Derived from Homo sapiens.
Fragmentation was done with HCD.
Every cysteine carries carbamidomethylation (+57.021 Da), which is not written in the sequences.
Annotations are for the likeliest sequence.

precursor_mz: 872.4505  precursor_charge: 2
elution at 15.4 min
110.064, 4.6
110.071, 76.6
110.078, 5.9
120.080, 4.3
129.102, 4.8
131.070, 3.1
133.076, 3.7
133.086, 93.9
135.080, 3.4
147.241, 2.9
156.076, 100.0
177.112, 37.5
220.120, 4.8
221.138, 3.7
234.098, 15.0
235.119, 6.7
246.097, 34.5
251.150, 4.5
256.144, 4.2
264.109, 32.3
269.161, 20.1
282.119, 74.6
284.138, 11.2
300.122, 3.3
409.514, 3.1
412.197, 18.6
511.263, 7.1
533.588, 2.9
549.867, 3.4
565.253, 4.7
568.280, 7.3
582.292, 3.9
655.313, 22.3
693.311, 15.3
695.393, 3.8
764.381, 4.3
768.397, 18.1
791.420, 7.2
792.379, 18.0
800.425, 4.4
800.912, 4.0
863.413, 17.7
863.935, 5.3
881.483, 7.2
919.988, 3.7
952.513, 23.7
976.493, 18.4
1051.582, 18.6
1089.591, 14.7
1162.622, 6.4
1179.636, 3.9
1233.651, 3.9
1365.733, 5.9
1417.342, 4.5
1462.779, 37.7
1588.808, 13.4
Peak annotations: y1 at 156.076 | immonium H at 110.071 | b3 at 282.119 | y13 at 1462.779 | b3-H2O at 264.109 | y9 at 952.513 | y6 at 655.313 | y2 at 269.161 | y10 at 1051.582 | internal PWQ at 412.197 | b9 at 976.493 | y7 at 768.397 | b7 at 792.379 | b8 at 863.413 | b6 at 693.311 | b10 at 1089.591 | b15 at 1588.808 | internal PW at 284.138 | y5 at 568.280 | y14-H2O^2+ at 791.420 | y8 at 881.483 | y4 at 511.263 | internal HP at 235.119 | y11-NH3 at 1162.622 | y12 at 1365.733 | p-NH3^2+ at 863.935 | b5 at 565.253 | y2-H2O at 251.150 | y14^2+ at 800.425 | a7 at 764.381 | internal PW-CO at 256.144 | b12 at 1233.651 | y11 at 1179.636
Plausible peptides:
1. GSHPWQVALLSGNQLH, 99%
Modifications: none
Chemical formula: C78H118N24O22
Calculated monoisotopic mass: 1742.8853 Da
Bond coverage: 13 of 15
Protein: Kallikrein-7 (KLK7, P49862)
Protein positions: 39-54
Species: Homo sapiens
Precursor neutral mass: 1742.886 Da
Stretches of unproven order: G1-S2, N13-Q14